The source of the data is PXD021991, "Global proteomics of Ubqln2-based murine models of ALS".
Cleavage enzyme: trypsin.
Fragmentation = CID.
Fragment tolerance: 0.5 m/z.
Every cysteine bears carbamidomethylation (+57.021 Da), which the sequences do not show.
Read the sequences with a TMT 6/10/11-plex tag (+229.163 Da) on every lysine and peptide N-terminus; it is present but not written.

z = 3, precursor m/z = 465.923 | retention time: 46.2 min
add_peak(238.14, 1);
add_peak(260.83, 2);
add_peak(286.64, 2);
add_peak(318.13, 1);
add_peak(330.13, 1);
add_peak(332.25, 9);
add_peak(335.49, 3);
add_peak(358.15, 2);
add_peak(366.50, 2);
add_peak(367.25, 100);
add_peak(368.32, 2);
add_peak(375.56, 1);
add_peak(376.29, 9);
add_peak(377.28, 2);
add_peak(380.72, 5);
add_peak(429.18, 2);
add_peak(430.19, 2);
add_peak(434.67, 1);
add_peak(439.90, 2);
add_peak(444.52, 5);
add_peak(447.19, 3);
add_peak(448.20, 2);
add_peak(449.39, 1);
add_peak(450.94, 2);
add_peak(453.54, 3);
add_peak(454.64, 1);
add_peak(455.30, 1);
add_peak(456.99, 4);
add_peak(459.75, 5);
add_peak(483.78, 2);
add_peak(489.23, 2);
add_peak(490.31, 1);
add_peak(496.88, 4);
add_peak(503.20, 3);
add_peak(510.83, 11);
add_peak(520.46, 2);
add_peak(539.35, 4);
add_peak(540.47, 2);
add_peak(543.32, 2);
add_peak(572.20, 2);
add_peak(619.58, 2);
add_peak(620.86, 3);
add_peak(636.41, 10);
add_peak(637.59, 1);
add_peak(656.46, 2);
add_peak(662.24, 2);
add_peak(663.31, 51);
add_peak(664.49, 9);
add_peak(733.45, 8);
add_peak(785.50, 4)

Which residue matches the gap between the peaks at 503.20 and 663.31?
The difference is 160.11, which corresponds to cysteine (C) with carbamidomethylation, residue mass 160.03.

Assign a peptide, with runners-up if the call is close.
{"CICPPYK": "high"}

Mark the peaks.
332.25 b3++
367.25 y4++
376.29 y1
377.28 y1 M+1
380.72 b4++
429.18 b5++
447.19 y5++
503.20 b2
510.83 b6++
539.35 y2
540.47 y2 M+1
636.41 y3
637.59 y3 M+1
663.31 b3
664.49 b3 M+1
733.45 y4

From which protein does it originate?
Transmembrane protein 9B (TMEM9B, Q9NQ34, Homo sapiens), residues 44 to 50; number of other genes with the same peptide: 1.

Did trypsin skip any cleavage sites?
No, none.

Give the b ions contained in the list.
b2, b3, b4, b5 and b6.